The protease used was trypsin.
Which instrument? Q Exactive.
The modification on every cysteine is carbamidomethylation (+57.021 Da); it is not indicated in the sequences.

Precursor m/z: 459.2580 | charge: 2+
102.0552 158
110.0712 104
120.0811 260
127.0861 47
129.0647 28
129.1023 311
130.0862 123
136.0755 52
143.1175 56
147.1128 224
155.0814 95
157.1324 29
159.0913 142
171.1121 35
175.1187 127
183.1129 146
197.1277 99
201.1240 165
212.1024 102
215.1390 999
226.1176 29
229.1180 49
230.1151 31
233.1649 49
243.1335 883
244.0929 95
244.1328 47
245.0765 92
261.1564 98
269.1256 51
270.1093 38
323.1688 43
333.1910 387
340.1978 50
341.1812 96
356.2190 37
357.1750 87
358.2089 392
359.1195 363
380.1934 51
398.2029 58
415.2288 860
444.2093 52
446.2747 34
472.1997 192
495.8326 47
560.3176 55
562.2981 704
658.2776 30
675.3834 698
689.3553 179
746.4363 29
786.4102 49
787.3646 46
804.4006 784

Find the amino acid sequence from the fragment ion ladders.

With a charge of 2+, the precursor at m/z 459.2580 amounts to 916.501 Da as a neutral molecule.

The y ladder begins at 19.018 (water plus a proton) and is read from the C-terminus:
y1 147.1128: +128.0950 = K
y2 261.1564: +114.0436 = N
y3 358.2089: +97.0525 = P
y4 415.2288: +57.0199 = G
y5 562.2981: +147.0693 = F
y6 675.3834: +113.0853 = L/I
Final y -> MH+: 242.13 = a gap that could be E + L/I, or K + N

b ions read from the N-terminal end; the starting point is a proton (1.007):
b2 243.1335: +242.1262 = a gap that could be E + L/I, or K + N
b3 356.2190: +113.0855 = L/I

The steps fix <242.1262>LFGPNK, where a mass stands for residues that they leave open. Mass does not tell L from I, so L stands for either.

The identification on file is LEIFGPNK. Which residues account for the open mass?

LE accounts for the 242.1262 gap (calc. 242.127).
The whole peptide comes to 916.502 Da, against 916.501 measured.

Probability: 0.99
Peaks accounted for: 147.11 -> y1 +K; 261.16 -> y2 +N; 358.21 -> y3 +P; 415.23 -> y4 +G; 562.30 -> y5 +F; 675.38 -> y6 +I; 243.13 -> b2 +LE; 356.22 -> b3 +I; 129.10 -> y1-18; 130.09 -> y1-17; 244.13 -> y2-17; 340.20 -> y3-18; 341.18 -> y3-17; 398.20 -> y4-17; 786.41 -> y7-18; 215.14 -> a2; 127.09 -> GP-28 internal; 155.08 -> GP internal; 212.10 -> PN internal; 269.13 -> GPN internal; 102.06 -> immonium E; 120.08 -> immonium F